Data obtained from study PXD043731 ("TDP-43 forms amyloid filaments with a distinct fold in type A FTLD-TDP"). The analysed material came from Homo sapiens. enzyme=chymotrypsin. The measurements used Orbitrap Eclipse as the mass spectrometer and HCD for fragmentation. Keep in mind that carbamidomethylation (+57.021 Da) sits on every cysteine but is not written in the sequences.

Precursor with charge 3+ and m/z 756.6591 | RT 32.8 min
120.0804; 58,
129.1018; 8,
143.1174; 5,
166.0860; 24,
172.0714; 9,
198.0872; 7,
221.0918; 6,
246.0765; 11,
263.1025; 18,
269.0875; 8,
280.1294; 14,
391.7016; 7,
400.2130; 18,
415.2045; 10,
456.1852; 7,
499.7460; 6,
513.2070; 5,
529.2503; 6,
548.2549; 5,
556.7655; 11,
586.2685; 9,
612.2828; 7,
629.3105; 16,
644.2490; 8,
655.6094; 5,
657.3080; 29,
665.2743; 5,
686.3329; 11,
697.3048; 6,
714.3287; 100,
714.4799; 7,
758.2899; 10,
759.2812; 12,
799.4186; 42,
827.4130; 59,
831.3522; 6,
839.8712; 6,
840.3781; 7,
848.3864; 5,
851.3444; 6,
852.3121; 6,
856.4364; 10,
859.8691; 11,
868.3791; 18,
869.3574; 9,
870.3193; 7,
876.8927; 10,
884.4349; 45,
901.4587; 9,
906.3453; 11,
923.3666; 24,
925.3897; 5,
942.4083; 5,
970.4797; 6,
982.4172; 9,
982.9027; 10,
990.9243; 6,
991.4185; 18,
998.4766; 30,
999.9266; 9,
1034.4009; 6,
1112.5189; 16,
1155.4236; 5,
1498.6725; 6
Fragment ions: 172.0714 b2 | 415.2045 b4 | 529.2503 b6 | 586.2685 b7 | 657.3080 b8 | 714.3287 b9 | 827.4130 b10 | 884.4349 b11 | 998.4766 b12 | 499.7460 b12(2+) | 1112.5189 b13 | 556.7655 b13(2+) | 1498.6725 b17 | 697.3048 b9-NH3 | 548.2549 b13-NH3(2+) | 612.2828 b14-NH3(2+) | 629.3105 a8 | 686.3329 a9 | 799.4186 a10 | 856.4364 a11 | 970.4797 a12 | 120.0804 immonium F
Rank 1: GNSRGGGAGLGNNQGSNMGGGMNFG
Conf.: 90%
Modified residues: none | Elemental formula: C87H138N34O34S2 | Calculated mass: 2266.9556 Da | Mass error: -0.1 ppm | Explained intensity: 56% | Cleavages seen: 11 of 24 | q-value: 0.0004 | Observed mass: 2266.955 Da | Specificity: one end was not made by the enzyme